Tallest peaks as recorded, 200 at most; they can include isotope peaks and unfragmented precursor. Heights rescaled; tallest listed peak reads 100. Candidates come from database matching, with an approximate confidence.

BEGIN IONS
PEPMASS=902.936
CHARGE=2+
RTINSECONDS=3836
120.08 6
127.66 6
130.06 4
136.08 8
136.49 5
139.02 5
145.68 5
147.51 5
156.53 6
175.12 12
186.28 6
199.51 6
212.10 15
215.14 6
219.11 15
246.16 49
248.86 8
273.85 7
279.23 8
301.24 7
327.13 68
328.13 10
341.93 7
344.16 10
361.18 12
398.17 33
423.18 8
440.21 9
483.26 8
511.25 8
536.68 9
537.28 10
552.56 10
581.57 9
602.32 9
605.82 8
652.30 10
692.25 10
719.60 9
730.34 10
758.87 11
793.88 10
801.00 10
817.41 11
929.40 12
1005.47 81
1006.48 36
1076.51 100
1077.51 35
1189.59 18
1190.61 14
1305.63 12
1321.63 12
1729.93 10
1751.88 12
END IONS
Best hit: FAAPNDIAGMQSQIDAR, very high, 99%
Elemental formula: C76H121N23O26S; Monoisotopic mass: 1803.8574 Da; Bond coverage: 9 of 16; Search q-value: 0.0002; Protein: O-acetylhomoserine aminocarboxypropyltransferase (THSYN_21700, A0A2K8UCH9); Position in protein: 127-143; Species: Candidatus Thiodictyon; Measured neutral mass: 1803.857 Da
Fragment ions: y10 1076.51 | y9 1005.47 | int PND 327.13 | y2 246.16 | y9 isotope 1006.48 | y10 isotope 1077.51 | int APND 398.17 | y11 1189.59 | b2 219.11 | int PN 212.10 | y3 361.18 | y1 175.12 | y7 817.41 | int PND isotope 328.13 | y15++ 793.88 | y3-NH3 344.16 | y5 602.32 | int PNDI 440.21 | int PNDIA 511.25 | immonium F 120.08

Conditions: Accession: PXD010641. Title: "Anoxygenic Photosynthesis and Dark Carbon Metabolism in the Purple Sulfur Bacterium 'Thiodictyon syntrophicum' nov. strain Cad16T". The material is from Candidatus Thiodictyon syntrophicum str. Cad16. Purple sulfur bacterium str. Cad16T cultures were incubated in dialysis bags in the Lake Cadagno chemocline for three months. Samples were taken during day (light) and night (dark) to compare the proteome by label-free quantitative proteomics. Proteins were subjected to digestion with trypsin. These are HCD spectra acquired on Q Exactive.